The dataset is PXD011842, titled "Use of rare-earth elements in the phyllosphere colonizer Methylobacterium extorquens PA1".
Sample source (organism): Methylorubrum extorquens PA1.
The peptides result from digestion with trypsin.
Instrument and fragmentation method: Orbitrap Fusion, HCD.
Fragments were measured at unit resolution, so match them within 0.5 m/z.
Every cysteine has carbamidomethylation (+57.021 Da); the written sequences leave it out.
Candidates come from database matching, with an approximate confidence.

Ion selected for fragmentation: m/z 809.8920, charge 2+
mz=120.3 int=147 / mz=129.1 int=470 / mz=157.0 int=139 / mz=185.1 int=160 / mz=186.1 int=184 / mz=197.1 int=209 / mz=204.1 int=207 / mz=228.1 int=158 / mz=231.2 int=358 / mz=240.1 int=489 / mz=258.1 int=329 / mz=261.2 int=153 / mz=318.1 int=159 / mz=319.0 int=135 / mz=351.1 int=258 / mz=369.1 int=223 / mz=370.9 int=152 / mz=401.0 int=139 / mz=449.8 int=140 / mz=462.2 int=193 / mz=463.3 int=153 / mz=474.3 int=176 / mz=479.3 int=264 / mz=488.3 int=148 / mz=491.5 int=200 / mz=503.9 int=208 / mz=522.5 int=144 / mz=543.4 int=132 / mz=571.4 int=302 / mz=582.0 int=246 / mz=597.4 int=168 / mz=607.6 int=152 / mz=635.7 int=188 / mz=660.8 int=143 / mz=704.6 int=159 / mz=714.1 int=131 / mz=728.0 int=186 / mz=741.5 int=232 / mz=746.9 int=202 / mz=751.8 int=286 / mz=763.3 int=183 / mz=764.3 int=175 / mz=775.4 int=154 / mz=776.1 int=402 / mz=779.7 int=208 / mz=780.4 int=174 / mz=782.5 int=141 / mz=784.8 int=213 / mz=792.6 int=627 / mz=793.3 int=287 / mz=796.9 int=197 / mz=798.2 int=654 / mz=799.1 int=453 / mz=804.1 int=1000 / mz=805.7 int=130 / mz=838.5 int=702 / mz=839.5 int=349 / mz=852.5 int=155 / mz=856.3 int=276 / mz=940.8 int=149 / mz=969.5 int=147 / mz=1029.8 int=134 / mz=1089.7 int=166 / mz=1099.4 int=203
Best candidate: [+43.0058]-ITESGSYPYVQFGK
Confidence: medium
Peak labels:
mz=120.3 int=147 <?> / mz=129.1 int=470 <a1> / mz=157.0 int=139 <b1> / mz=185.1 int=160 <?> / mz=186.1 int=184 <y2-18> / mz=197.1 int=209 <?> / mz=204.1 int=207 <y2> / mz=228.1 int=158 <?> / mz=231.2 int=358 <?> / mz=240.1 int=489 <b2-18> / mz=258.1 int=329 <b2> / mz=261.2 int=153 <?> / mz=318.1 int=159 <?> / mz=319.0 int=135 <?> / mz=351.1 int=258 <y3> / mz=369.1 int=223 <b3-18> / mz=370.9 int=152 <?> / mz=401.0 int=139 <?> / mz=449.8 int=140 <?> / mz=462.2 int=193 <?> / mz=463.3 int=153 <?> / mz=474.3 int=176 <b4> / mz=479.3 int=264 <y4> / mz=488.3 int=148 <?> / mz=491.5 int=200 <?> / mz=503.9 int=208 <?> / mz=522.5 int=144 <?> / mz=543.4 int=132 <?> / mz=571.4 int=302 <?> / mz=582.0 int=246 <?> / mz=597.4 int=168 <?> / mz=607.6 int=152 <?> / mz=635.7 int=188 <?> / mz=660.8 int=143 <?> / mz=704.6 int=159 <?> / mz=714.1 int=131 <?> / mz=728.0 int=186 <?> / mz=741.5 int=232 <y6> / mz=746.9 int=202 <?> / mz=751.8 int=286 <?> / mz=763.3 int=183 <b7-18> / mz=764.3 int=175 <?> / mz=775.4 int=154 <?> / mz=776.1 int=402 <?> / mz=779.7 int=208 <?> / mz=780.4 int=174 <?> / mz=782.5 int=141 <?> / mz=784.8 int=213 <?> / mz=792.6 int=627 <?> / mz=793.3 int=287 <?> / mz=796.9 int=197 <?> / mz=798.2 int=654 <?> / mz=799.1 int=453 <?> / mz=804.1 int=1000 <?> / mz=805.7 int=130 <?> / mz=838.5 int=702 <y7> / mz=839.5 int=349 <y7 M+1> / mz=852.5 int=155 <?> / mz=856.3 int=276 <?> / mz=940.8 int=149 <?> / mz=969.5 int=147 <?> / mz=1029.8 int=134 <?> / mz=1089.7 int=166 <?> / mz=1099.4 int=203 <?>